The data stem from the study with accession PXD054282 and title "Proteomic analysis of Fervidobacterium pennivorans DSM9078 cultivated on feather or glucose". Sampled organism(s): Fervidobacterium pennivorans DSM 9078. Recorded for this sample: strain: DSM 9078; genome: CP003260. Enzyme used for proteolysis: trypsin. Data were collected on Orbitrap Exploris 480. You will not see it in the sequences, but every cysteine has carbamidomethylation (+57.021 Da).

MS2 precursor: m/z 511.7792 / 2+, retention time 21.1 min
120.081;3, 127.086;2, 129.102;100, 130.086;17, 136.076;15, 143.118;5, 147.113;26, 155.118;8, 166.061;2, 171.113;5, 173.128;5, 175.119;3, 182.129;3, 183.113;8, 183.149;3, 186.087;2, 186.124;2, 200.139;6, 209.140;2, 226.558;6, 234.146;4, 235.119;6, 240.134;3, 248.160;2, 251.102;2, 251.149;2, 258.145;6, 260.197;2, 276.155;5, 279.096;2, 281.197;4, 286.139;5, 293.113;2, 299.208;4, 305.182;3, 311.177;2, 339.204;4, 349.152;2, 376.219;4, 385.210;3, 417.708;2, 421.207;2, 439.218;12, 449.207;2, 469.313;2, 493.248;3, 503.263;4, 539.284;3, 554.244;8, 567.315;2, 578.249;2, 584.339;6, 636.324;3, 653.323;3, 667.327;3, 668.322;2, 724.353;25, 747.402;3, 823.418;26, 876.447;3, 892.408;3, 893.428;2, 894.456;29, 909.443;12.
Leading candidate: KAVGIDYEK
Probability: 99%
Modifications: none; Elemental formula: C46H75N11O15; Mass error: -0.6 ppm; Matched intensity: 77%; Bond coverage: 8 of 8; Protein: Cysteine synthase (Ferpe_1992, H9UEU7); Precursor neutral mass: 1021.544 Da
Annotation: 129.102: y1-H2O; 130.086: y1-NH3; 136.076: Y immonium; 143.118: internal AV-CO; 147.113: y1; 171.113: internal AV; 182.129: b2-H2O; 183.113: b2-NH3; 200.139: b2; 251.102: internal DY-CO; 258.145: y2-H2O; 276.155: y2; 279.096: internal DY; 281.197: b3-H2O; 286.139: internal GID; 293.113: internal YE; 299.208: b3; 339.204: b4-NH3; 385.210: internal VGID; 421.207: y3-H2O; 439.218: y3; 469.313: b5; 503.263: p-NH3 2+; 554.244: y4; 567.315: b6-NH3; 584.339: b6; 667.327: y5; 724.353: y6; 747.402: b7; 823.418: y7; 876.447: b8; 894.456: y8